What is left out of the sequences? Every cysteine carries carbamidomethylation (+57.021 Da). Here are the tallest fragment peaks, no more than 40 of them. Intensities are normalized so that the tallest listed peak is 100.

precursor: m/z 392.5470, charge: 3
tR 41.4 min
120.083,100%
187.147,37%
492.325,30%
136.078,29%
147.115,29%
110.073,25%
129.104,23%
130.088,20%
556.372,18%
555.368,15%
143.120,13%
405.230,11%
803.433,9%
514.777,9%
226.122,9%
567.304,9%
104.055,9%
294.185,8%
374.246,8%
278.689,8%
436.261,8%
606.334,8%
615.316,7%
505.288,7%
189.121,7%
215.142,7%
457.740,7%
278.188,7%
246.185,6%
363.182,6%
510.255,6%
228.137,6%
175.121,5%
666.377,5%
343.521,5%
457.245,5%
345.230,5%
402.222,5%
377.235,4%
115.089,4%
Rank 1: FPQHVMAAFK, 90%
Mods: none
Formula: C56H82N14O12S
Calculated monoisotopic mass: 1174.5957 Da
Precursor mass error: +19.9 ppm
Explained intensity: 54%
Cleavages seen: 7 of 9
Source protein: Threonine synthase (thrC, A0AAW9K2K4)
Location: 430-439
Measured neutral mass: 1174.619 Da
Stretches of unproven order: P2-Q3
Assignments: 120.083 = imm. F | 147.115 = y1 | 110.073 = imm. H | 129.104 = y1-H2O | 130.088 = y1-NH3 | 803.433 = y7 | 514.777 = y9^2+ | 226.122 = PQ internal | 567.304 = y5 | 104.055 = imm. M | 294.185 = y2 | 436.261 = y4 | 457.740 = y8-NH3^2+ | 363.182 = PQH internal | 510.255 = b4 | 666.377 = y6 | 343.521 = y9^3+ | 402.222 = y7^2+

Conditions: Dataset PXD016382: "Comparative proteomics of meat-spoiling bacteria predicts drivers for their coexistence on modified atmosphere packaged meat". The sample: material: bacterial cells; medium: meat simulation medium; time: exponential growth phase. The proteins were cleaved with trypsin. The instrument in this experiment was Q Exactive HF-X; ions were fragmented by HCD.